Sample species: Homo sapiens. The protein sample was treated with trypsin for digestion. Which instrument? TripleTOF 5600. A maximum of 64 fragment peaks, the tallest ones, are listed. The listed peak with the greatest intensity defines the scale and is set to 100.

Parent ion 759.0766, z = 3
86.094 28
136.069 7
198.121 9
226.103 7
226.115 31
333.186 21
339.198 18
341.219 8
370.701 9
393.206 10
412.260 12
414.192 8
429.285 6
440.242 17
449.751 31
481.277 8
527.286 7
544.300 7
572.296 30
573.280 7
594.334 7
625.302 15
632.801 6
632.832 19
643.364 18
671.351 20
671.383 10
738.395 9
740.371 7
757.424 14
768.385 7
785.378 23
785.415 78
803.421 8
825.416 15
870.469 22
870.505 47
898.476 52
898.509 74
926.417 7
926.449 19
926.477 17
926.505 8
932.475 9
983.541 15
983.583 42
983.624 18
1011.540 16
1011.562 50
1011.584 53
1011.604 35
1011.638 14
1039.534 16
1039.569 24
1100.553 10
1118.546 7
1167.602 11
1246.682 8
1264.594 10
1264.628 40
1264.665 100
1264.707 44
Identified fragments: y2 +WK at 333.186, y4 +YE at 625.302, y5 +I at 738.395, y6 +S at 825.416, y7 +T at 926.449, y8 +I at 1039.534, y9 +Q at 1167.602, y10 +P at 1264.665, y10^2 at 632.832, y15^2 at 932.475, b4 at 412.260, b5 +C[+57.0215] at 572.296, b7 +VN at 785.415, b7^2 at 393.206, b8 +L at 898.509, b8^2 at 449.751, b9 +I at 1011.584, b4-NH3^2 at 198.121, b7-NH3 at 768.385, a5 at 544.300, a9 at 983.583, int NLI at 341.219, int PQITS at 527.286, Imm-L/I at 86.094
Best hit: RLAAC[+57.0215]VNLIPQITSIYEWK
Reliability: firm
Next best: none found
PTMs: carbamidomethylation on C5
Organism: Homo sapiens
Order not fixed by the main ion series: R1-A4, V6-N7, Y16-E17, W18-K19